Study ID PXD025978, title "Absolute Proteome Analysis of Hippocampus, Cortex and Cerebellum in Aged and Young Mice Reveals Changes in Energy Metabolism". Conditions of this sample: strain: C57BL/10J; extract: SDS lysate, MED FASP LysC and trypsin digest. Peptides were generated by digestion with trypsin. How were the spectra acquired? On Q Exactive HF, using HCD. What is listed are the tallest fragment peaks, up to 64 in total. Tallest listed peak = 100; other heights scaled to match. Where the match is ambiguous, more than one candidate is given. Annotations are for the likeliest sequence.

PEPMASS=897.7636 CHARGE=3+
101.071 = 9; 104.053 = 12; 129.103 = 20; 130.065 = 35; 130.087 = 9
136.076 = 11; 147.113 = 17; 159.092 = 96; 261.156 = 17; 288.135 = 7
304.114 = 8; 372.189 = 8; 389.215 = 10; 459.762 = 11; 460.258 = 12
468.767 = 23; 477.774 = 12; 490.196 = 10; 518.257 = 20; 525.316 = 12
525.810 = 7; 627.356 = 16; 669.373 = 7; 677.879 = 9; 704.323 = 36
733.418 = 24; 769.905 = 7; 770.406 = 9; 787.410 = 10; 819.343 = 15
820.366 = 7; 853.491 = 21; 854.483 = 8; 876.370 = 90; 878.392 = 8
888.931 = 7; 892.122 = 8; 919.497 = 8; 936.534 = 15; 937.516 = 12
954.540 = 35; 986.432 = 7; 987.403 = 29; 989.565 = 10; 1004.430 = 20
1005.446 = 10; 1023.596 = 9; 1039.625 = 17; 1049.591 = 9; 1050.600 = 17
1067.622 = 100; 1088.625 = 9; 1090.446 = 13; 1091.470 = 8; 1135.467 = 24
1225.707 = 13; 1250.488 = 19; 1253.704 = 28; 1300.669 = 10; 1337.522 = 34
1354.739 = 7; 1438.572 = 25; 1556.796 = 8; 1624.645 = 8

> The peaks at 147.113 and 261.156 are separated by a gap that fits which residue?
For a gap of 114.043, the match is asparagine (N), with residue mass 114.043.

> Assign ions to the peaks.
m/z 101.071: a1
m/z 104.053: imm(M)
m/z 129.103: y1-18
m/z 130.087: y1-17
m/z 147.113: y1
m/z 159.092: imm(W)
m/z 261.156: y2
m/z 288.135: internal WT
m/z 304.114: internal TSD
m/z 372.189: y3-17
m/z 389.215: y3
m/z 468.767: b8-18^2
m/z 477.774: b8^2
m/z 490.196: internal WTSD
m/z 518.257: y4
m/z 525.316: b9-18^2
m/z 525.810: b9-17^2
m/z 627.356: b10^2
m/z 669.373: b11-17^2
m/z 677.879: b11^2
m/z 704.323: y6
m/z 769.905: b13-18^2
m/z 770.406: b13-17^2
m/z 819.343: y7
m/z 853.491: b7
m/z 876.370: y8
m/z 936.534: b8-18
m/z 937.516: b8-17
m/z 954.540: b8
m/z 986.432: y9-18
m/z 987.403: y9-17
m/z 1004.430: y9
m/z 1039.625: a9
m/z 1050.600: b9-17
m/z 1067.622: b9
m/z 1135.467: y10
m/z 1225.707: a10
m/z 1250.488: y11
m/z 1253.704: b10
m/z 1337.522: y12
m/z 1354.739: b11
m/z 1438.572: y13
m/z 1556.796: b13
m/z 1624.645: y14

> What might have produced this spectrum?
* QLLRDNLTLWTSDMQGDGEEQNK, 0.99